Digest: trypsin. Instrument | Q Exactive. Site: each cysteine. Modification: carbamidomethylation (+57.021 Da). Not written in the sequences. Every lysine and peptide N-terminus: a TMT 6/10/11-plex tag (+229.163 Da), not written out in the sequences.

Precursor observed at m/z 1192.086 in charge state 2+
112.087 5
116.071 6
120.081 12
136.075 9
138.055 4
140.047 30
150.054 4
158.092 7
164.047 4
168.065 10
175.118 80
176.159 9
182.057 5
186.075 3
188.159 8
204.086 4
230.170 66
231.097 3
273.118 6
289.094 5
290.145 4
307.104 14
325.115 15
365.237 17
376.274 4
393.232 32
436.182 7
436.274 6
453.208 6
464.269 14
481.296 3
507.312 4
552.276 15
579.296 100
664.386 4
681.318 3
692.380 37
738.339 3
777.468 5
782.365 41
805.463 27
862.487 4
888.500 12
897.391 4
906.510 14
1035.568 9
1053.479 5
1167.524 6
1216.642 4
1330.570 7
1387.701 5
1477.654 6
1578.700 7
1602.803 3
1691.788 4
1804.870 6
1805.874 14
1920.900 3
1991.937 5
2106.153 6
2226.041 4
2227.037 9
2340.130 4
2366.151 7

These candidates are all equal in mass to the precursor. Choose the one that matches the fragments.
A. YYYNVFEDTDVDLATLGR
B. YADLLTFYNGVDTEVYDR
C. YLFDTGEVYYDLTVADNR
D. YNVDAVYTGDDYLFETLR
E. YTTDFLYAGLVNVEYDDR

Answer: B
For the b and y ions, the match counts are 2 for A, 21 for B, 2 for C, 2 for D and 3 for E.

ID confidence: 99%
Peak assignments:
175.118 → y1
290.145 → y2
453.208 → y3
552.276 → y4
681.318 → y5
782.365 → y6
897.391 → y7
1053.479 → y9
1167.524 → y10
1477.654 → y12
1578.700 → y13
1691.788 → y14
1804.870 → y15
393.232 → b1
464.269 → b2
579.296 → b3
692.380 → b4
805.463 → b5
906.510 → b6
1216.642 → b8
1387.701 → b10
158.092 → y1-NH3
273.118 → y2-NH3
436.182 → y3-NH3
888.500 → b6-H2O
1035.568 → b7-H2O
365.237 → a1
436.274 → a2
664.386 → a4
777.468 → a5
231.097 → int. TE
112.087 → imm(R-NH3)
120.081 → imm(F)
136.075 → imm(Y)
230.170 → intact tag